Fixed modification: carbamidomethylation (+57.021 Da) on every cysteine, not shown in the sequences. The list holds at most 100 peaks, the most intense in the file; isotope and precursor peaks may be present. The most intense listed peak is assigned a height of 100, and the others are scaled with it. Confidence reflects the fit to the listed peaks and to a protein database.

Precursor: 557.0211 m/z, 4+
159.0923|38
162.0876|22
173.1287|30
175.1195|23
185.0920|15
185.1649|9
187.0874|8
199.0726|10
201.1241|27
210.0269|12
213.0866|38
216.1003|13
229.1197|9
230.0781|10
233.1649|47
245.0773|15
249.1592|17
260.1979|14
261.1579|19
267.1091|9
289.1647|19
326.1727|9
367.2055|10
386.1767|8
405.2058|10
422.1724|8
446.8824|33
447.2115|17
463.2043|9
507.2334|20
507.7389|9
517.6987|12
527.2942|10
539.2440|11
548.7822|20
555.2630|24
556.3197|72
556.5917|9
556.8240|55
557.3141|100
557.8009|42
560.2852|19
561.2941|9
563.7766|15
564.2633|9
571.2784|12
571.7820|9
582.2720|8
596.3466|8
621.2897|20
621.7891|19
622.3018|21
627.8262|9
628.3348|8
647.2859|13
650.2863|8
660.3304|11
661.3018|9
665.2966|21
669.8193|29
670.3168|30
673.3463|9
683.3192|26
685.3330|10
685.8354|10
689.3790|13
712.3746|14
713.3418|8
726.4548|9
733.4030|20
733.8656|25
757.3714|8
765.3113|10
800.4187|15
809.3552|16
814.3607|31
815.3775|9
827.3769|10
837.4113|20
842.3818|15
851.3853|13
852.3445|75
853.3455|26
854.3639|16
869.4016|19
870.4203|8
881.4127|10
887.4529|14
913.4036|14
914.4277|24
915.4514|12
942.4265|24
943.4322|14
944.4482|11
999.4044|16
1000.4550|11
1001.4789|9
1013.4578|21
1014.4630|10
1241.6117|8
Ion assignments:
* 175.12 = y(1)
* 289.16 = y(2)
* 326.17 = int PDI
* 446.88 = y(11)+++
* 463.20 = y(7)-NH3++
* 507.23 = y(8)++
* 507.74 = y(8)++ 13C
* 555.26 = y(4)
* 563.78 = y(9)++
* 621.29 = y(10)++
* 621.79 = y(10)++ 13C
* 661.30 = y(11)-NH3++
* 669.82 = y(11)++
* 670.32 = y(11)++ 13C
* 713.34 = y(12)++
* 800.42 = b(7)
* 814.36 = y(6)
* 870.42 = b(8)-NH3
* 887.45 = b(8)
* 942.43 = y(7)
* 943.43 = y(7) 13C
* 1013.46 = y(8)
* 1014.46 = y(8) 13C
Suggested sequence: KVSIDEQSPDIAQCVHENR
Certainty: firm
Modifications: only the fixed ones | Theoretical neutral mass: 2224.0542 Da | Backbone bonds with an ion: 10 of 18 | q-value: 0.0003

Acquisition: Sample conditions: organism: Plasmodium falciparum; strain: NF54; extract: streptavidin pull-down of biotinylated proteins; method: nanoLC-MS/MS Orbitrap Exploris 480 DDA positive mode. Enzymatic digestion was performed using trypsin. Fragmentation used: HCD.